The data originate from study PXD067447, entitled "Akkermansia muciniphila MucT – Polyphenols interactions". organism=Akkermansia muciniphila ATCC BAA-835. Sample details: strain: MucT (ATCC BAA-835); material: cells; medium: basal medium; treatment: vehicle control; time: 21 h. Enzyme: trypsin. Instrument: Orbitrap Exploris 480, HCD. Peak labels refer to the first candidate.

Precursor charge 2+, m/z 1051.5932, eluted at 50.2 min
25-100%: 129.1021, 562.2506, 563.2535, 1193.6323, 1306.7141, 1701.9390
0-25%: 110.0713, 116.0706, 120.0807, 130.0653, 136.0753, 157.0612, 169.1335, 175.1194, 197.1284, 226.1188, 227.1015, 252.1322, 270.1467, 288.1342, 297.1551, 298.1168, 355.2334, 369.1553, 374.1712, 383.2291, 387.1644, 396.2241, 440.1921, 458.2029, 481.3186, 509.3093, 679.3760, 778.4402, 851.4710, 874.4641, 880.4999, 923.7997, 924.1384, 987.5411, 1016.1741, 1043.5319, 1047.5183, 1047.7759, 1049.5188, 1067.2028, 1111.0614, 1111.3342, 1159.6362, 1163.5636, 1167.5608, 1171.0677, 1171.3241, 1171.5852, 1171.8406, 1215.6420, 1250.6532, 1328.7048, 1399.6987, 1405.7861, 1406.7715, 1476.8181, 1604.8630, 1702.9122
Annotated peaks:
175.1194 y1
880.4999 y7
1193.6323 y10
1306.7141 y11
1405.7861 y12
1476.8181 y13
1604.8630 y15
1701.9390 y16
851.4710 y16^2
270.1467 b3-18
383.2291 b4-18
679.3760 b8-18
778.4402 b9-18
226.1188 internal PGA
297.1551 internal PGAA
355.2334 internal AAVL
396.2241 internal PGAAV
509.3093 internal PGAAVL
120.0807 imm(F)
Best match: LSSLPGAAVLPSEANFLLFR
Posterior probability: 0.90
Could also be: -
Modifications: none
Theoretical neutral mass: 2101.1572 Da
Precursor mass error: +7.0 ppm
Species: Akkermansia muciniphila
Observed mass: 2101.172 Da